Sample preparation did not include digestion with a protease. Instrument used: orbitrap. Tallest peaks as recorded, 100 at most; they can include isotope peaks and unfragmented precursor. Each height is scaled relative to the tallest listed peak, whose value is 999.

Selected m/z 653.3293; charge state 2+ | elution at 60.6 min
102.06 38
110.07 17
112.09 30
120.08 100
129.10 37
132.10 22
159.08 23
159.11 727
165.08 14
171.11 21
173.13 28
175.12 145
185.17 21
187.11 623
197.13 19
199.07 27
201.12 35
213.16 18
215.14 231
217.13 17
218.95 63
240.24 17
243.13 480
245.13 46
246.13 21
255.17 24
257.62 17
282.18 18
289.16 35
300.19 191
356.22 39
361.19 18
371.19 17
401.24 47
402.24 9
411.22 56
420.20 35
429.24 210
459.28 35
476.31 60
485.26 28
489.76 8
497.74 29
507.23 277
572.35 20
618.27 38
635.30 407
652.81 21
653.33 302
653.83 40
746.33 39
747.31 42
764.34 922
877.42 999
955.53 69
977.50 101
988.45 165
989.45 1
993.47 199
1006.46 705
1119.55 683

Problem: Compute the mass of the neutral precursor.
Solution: Neutral mass = 2 × (m/z − 1.00728) = 1304.644 Da.

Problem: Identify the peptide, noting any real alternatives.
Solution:
- SVLEIEQSMNR, 0.99

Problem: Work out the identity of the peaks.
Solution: 102.06: imm. E, 112.09: imm. R-NH3, 159.11: a2, 175.12: y1, 185.17: VL-CO internal, 187.11: b2, 213.16: VL internal, 215.14: LE-CO internal, 243.13: LE internal, 282.18: b3-H2O, 289.16: y2, 300.19: b3, 356.22: LEI internal, 371.19: IEQ internal, 401.24: a4, 402.24: a4 iso1, 411.22: b4-H2O, 420.20: y3, 429.24: b4, 485.26: LEIE internal, 507.23: y4, 618.27: y5-NH3, 635.30: y5, 653.33: precursor++, 653.83: precursor++ iso1, 746.33: y6-H2O, 747.31: y6-NH3, 764.34: y6, 877.42: y7, 988.45: y8-H2O, 989.45: y8-H2O iso1, 1006.46: y8, 1119.55: y9